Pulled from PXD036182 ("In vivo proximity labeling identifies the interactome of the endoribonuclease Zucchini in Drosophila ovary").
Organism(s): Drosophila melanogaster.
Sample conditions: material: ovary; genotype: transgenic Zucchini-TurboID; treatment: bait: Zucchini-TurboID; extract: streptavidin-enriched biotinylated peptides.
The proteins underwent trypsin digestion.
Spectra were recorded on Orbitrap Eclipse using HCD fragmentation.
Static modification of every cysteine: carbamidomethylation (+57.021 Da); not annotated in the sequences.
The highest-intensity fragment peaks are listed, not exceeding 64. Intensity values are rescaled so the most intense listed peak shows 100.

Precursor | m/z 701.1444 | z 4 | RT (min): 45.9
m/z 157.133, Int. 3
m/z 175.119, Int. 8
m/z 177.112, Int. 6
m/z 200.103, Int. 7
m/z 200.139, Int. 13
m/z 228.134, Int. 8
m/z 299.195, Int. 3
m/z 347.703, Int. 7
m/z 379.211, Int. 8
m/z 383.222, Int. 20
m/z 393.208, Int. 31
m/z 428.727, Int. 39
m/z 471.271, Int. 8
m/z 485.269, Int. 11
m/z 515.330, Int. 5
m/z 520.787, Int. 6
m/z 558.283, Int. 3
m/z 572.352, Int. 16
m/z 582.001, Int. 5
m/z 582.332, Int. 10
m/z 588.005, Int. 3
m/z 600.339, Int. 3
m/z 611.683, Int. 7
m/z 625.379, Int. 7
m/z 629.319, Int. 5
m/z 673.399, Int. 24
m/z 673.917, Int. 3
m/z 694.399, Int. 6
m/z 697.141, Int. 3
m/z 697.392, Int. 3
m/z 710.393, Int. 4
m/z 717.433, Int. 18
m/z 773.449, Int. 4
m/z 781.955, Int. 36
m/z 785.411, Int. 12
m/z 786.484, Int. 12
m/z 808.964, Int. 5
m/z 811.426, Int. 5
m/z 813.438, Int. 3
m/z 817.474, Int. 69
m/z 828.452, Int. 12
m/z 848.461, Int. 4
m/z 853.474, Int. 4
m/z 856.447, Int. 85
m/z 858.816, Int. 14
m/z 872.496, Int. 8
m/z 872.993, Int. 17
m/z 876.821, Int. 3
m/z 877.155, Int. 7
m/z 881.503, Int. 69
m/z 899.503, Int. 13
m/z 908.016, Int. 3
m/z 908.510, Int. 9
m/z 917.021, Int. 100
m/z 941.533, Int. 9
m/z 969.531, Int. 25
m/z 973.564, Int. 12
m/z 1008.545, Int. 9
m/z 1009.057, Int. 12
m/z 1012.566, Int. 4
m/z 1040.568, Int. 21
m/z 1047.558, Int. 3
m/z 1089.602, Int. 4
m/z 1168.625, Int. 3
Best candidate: no confident match
Precursor neutral mass: 2800.548 Da